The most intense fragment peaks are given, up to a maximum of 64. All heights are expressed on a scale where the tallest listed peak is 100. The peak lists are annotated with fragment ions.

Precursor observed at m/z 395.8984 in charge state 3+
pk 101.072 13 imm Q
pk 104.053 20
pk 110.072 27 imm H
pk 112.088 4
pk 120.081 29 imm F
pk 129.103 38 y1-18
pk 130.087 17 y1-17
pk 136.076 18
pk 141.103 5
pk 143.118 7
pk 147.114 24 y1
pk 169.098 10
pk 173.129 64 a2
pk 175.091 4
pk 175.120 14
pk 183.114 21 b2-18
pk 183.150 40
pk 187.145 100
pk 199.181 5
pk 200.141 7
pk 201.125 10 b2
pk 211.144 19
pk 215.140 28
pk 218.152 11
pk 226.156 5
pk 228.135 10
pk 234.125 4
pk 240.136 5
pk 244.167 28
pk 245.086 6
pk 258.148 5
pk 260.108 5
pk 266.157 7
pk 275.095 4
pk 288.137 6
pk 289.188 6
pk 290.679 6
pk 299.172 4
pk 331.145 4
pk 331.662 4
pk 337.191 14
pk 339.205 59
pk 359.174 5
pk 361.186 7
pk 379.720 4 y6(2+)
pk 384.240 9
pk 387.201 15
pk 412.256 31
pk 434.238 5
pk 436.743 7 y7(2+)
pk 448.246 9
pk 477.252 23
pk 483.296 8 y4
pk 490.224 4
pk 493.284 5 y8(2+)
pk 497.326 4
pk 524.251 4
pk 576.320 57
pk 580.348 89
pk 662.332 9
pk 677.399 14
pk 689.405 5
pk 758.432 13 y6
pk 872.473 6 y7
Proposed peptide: SLLNFQAHKK - 98%
Mods: none
Elemental formula: C54H88N16O14
Precursor error: +5.7 ppm
Share of listed intensity explained: 27%
Bond coverage: 5 of 9
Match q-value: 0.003
From protein: Small ribosomal subunit protein mS26 (PET123, P17558)
Protein positions: 185-194
Precursor neutral mass: 1184.673 Da
Probable second peptide in the scan: TLVGMAAK/2 at m/z 395.73, with b2 215.14, y2 218.15, y3 289.19, y5 477.25, y6 576.32, y7 689.41

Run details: The sample analysed here came from Saccharomyces cerevisiae. The sample: material: mitochondria; genotype: fmp40 deletion; method: Orbitrap Exploris 480, DDA positive mode. The digest was prepared with trypsin. Fragment ions were generated by HCD.